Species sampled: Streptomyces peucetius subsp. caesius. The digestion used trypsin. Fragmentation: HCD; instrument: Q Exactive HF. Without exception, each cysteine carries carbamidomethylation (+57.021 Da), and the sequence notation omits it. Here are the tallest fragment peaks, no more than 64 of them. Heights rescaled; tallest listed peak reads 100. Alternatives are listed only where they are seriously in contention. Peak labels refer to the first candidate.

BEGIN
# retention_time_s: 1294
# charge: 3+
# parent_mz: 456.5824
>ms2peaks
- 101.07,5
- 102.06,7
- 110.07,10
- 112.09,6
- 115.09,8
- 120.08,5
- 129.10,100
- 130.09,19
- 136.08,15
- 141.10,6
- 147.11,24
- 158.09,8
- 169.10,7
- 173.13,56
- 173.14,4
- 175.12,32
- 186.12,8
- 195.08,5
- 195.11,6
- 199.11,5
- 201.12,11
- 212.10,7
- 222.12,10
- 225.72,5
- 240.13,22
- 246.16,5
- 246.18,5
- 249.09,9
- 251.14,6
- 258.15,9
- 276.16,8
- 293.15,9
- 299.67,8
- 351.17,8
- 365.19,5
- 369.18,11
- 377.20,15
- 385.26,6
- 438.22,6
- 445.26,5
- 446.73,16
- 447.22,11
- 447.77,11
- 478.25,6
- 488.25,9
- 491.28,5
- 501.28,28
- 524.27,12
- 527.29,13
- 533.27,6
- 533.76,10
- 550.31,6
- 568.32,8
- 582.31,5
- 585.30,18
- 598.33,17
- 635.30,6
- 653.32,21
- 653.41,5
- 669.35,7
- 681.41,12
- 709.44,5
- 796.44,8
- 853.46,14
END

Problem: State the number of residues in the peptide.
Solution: A total of 14 residues.

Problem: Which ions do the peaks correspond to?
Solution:
175.12 → y1
246.16 → y2
501.28 → y5
251.14 → y5(2+)
598.33 → y6
299.67 → y6(2+)
796.44 → y8
853.46 → y9
491.28 → y10(2+)
201.12 → b2
258.15 → b5(2+)
669.35 → b7
158.09 → y1-NH3
369.18 → b4-H2O
173.13 → a2
102.06 → immonium E
112.09 → immonium R-NH3

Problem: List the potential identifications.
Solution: SLEGKGPTPPASAR (confidence 99%)

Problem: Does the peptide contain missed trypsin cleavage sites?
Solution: 1, namely after K5.

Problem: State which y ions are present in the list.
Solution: y1, y2, y5, y6, y8, y9 and y10.

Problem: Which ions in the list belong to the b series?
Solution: b2, b5 and b7.

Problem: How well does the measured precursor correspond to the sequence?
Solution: We calculate m/z 456.5808, so the error is +3.6 ppm.